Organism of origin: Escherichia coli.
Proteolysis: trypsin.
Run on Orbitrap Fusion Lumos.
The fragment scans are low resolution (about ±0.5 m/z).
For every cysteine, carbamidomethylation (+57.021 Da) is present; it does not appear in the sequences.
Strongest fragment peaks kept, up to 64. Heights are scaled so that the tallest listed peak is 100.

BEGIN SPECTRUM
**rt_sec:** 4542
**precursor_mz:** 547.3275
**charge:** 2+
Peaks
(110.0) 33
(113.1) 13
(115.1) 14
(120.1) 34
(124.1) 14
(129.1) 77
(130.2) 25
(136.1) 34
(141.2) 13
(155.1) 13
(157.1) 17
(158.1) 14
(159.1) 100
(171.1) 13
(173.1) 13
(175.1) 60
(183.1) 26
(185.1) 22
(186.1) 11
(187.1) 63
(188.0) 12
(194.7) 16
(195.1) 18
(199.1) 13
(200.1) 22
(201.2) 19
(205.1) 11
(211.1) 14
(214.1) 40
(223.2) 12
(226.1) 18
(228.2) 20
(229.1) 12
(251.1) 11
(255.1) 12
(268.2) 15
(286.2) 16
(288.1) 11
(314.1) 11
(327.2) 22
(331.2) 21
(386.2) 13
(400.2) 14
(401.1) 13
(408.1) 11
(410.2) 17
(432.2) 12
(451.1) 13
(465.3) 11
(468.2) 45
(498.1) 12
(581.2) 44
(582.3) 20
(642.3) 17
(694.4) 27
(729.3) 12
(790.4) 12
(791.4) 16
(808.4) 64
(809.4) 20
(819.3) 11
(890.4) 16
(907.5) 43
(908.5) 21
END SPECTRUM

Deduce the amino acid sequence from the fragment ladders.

With m/z 547.3275 and charge 2+, the precursor has a neutral mass of 1092.640 Da.

y-ion ladder, read starting at the C-terminus, from H2O plus a proton (19.018):
y1 175.1: +156.1 = R
y ion 331.2: +156.1 = maybe R, or G + V; order not shown
y ion 468.2: +137.0 = H
y ion 581.2: +113.0 = L/I
y ion 694.4: +113.2 = L/I
y ion 808.4: +114.0 = N
y ion 907.5: +99.1 = V
How far from the last y ion to MH+? 186.1 = maybe W, or A + D, or E + G, or S + V; order not shown

b series (read from the N-terminus; start 1.007, a proton):
b ion 187.1: +186.1 = maybe W, or A + D, or E + G, or S + V; order not shown
b ion 286.2: +99.1 = V
b ion 400.2: +114.0 = N

That gives [gap 186.1]VNLLH[gap 156.1]R; these steps do not settle the rest. Mass does not tell L from I, so L stands for either.

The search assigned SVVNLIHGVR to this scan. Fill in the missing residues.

186.1 Da is SV, whose residues add up to 186.100.
156.1 Da is GV, whose residues add up to 156.090.
Its calculated mass is 1092.640 Da, and the precursor gives 1092.640.

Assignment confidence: high
Fragment assignments: 159.1 a2 | 808.4 y7 | 187.1 b2 | 175.1 y1 | 468.2 y4 | 581.2 y5 | 907.5 y8 | 110.0 Imm-H | 694.4 y6 | 331.2 y3 | 908.5 y8 isotope | 582.3 y5 isotope | 809.4 y7 isotope | 157.1 y1-18 | 791.4 y7-17 | 286.2 b3 | 268.2 b3-18 | 400.2 b4